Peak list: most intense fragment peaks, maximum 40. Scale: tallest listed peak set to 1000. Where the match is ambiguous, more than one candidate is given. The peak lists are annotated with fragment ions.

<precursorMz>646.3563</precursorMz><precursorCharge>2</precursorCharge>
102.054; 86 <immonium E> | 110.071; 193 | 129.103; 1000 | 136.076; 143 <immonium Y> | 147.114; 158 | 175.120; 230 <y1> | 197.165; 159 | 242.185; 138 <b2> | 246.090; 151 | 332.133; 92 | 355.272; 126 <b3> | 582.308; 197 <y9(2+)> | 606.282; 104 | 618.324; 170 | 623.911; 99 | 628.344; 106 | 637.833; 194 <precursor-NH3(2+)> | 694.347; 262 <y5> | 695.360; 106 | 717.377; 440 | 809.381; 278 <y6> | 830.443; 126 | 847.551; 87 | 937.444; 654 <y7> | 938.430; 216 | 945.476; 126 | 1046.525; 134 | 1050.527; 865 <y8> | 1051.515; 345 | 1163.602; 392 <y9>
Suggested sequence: KLIQDYQVER
ID confidence: 0.99
Elemental formula: C57H94N16O18 | Calculated monoisotopic mass: 1290.6932 Da | Precursor mass error: +3.7 ppm | Bonds covered: 6 of 9 | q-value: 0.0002 | Source protein: Putative pre-16S rRNA nuclease (SAMN02745219_02279, A0A1M6ICR1) | Residues: 48-57 | Measured neutral mass: 1290.698 Da

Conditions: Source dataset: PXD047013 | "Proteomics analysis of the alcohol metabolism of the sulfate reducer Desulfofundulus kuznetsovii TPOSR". Organism of origin: Desulfofundulus sp. TPOSR. Experimental condition: strain: TPOSR (DSM 110707); genome: GCF_011393055.1; material: cells; treatment: lactate (20 mM) as electron donor; time: mid-exponential phase. Protease used: trypsin. Spectra were acquired by HCD fragmentation; the instrument was Orbitrap Exploris 480.